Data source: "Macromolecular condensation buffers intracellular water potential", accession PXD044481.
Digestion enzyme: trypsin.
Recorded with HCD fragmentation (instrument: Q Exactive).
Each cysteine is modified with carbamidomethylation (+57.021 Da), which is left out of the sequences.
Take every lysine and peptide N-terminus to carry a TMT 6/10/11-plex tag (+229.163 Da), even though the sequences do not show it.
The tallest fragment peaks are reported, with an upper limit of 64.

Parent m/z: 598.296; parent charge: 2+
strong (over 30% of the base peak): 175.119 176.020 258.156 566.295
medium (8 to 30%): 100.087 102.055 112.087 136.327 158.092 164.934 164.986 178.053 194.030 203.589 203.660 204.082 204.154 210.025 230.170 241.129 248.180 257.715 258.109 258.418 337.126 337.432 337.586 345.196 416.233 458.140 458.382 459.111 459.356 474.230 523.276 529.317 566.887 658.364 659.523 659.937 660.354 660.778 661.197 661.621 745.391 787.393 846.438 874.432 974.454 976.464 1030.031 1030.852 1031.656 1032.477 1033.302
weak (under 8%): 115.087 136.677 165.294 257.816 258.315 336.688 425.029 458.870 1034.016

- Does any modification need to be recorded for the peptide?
  Yes. The peptide carries the following: oxidation on M7.

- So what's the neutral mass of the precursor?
  1194.577 Da, obtained as 2 × (m/z − 1.00728).

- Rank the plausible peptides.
  DALESEM[+15.9949]R
Conf.: 0.99

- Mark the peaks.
  566.30 is prec-64(2+); 258.16 is y2-64; 175.12 is y1; 230.17 is tag ion; 874.43 is b6; 158.09 is y1-17; 658.36 is b4; 787.39 is y7-64; 416.23 is b2; 345.20 is b1; 745.39 is b5; 529.32 is b3; 102.06 is imm. E; 846.44 is a6; 474.23 is y4-64; 112.09 is imm. R-17